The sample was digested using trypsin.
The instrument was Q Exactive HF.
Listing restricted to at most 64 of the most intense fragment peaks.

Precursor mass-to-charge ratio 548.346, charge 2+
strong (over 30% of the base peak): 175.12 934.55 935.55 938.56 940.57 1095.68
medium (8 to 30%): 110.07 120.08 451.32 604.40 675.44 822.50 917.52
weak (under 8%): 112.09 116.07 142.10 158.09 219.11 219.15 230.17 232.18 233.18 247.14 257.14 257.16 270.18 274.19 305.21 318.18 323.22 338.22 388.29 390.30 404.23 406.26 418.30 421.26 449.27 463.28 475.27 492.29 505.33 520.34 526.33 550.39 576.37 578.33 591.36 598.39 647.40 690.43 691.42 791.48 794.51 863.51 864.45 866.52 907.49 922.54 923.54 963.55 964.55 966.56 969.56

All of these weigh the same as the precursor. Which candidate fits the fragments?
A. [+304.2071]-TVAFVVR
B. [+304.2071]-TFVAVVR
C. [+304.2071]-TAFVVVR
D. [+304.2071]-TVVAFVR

It's D: [+304.2071]-TVVAFVR.

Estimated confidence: 99%
Interpreted peaks: 112.09: imm R-NH3; 120.08: imm F; 158.09: y1-NH3; 175.12: y1; 257.16: y2-NH3; 270.18: VVA internal; 274.19: y2; 305.21: intact tag; 318.18: VAF internal; 404.23: y3-NH3; 406.26: b1; 421.26: y3; 475.27: y4-NH3; 492.29: y4; 505.33: b2; 591.36: y5; 604.40: b3; 675.44: b4; 690.43: y6; 794.51: a5; 822.50: b5; 1095.68: parent